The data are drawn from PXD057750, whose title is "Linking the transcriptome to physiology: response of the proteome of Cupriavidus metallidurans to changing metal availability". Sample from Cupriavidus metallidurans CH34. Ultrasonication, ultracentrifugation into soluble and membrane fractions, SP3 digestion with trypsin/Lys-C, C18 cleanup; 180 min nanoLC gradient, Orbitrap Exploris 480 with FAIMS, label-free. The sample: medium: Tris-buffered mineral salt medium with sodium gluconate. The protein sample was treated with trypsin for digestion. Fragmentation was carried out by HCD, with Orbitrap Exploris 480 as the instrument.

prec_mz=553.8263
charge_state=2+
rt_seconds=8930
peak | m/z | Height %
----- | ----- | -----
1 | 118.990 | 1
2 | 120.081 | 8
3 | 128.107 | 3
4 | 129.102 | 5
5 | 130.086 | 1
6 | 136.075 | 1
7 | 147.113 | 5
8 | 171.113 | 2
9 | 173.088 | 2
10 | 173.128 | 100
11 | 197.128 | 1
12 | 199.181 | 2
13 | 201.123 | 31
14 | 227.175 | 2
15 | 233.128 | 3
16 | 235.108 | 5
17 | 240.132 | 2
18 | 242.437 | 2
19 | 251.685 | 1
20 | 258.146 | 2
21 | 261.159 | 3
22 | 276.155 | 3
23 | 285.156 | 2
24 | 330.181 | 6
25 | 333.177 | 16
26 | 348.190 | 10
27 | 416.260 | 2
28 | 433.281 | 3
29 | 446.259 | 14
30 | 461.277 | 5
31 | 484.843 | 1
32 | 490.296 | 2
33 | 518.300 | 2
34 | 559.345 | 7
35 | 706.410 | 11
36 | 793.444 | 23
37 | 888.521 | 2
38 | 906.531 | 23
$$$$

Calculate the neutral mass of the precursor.
1105.638 Da, which is the difference m/z − 1.00728 multiplied by 2.

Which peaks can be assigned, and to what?
147.113 y1, 276.155 y2, 333.177 y3, 446.259 y4, 559.345 y5, 706.410 y6, 793.444 y7, 906.531 y8, 201.123 b2, 129.102 y1-H2O, 130.086 y1-NH3, 258.146 y2-H2O, 888.521 y8-H2O, 173.128 a2, 171.113 int(LG), 199.181 int(IL-CO), 227.175 int(IL), 235.108 int(SF), 261.159 int(FL), 330.181 int(LSF-H2O), 348.190 int(LSF), 461.277 int(ILSF), 120.081 imm. F

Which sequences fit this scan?
SILSFLLGEK - 99%

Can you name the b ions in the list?
b2.

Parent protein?
Cell division topological specificity factor (minE, Q1LSF7), residues 2 to 11.

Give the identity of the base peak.
That's a2 at m/z 173.128, in other words the first 2 residues (SI), charge 1+, minus CO.

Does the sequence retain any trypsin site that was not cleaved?
None present.